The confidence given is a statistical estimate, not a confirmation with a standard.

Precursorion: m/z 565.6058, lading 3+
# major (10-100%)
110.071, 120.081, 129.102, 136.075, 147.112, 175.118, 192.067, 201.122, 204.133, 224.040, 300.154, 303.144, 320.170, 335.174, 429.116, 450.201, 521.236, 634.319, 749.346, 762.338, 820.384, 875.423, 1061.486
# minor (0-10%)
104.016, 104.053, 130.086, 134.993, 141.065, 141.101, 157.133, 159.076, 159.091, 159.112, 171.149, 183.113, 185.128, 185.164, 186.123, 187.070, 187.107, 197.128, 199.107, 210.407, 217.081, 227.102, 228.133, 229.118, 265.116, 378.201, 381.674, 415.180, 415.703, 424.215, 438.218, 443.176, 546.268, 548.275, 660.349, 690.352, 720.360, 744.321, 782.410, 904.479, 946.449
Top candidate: YRPETDLADLADMGK
Confidence in the match: 99%
PTMs: none; Explained intensity: 72%; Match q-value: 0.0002; Measured neutral mass: 1693.796 Da; Residues the ladder does not order: Y1-R2, P3-E4, T5-D6
Fragment annotation:
m/z 104.05: immonium M
m/z 129.10: y1-H2O
m/z 130.09: y1-NH3
m/z 136.08: immonium Y
m/z 147.11: y1
m/z 157.13: internal LA-CO
m/z 159.08: internal AD-CO
m/z 185.13: internal LA
m/z 186.12: y2-H2O
m/z 187.07: internal AD
m/z 187.11: y2-NH3
m/z 199.11: internal PE-CO
m/z 201.12: internal DL-CO
m/z 204.13: y2
m/z 217.08: internal TD
m/z 227.10: internal PE
m/z 229.12: internal DL
m/z 300.15: internal DLA
m/z 303.14: b2-NH3
m/z 320.17: b2
m/z 335.17: y3
m/z 381.67: b6 2+
m/z 415.18: internal DLAD
m/z 438.22: b7 2+
m/z 443.18: internal PETD
m/z 450.20: y4
m/z 521.24: y5
m/z 546.27: b4
m/z 634.32: y6
m/z 744.32: b6-H2O
m/z 749.35: y7
m/z 762.34: b6
m/z 820.38: y8
m/z 875.42: b7
m/z 1061.49: b9

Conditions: Protease for the digest: trypsin. Source instrument: Q Exactive HF.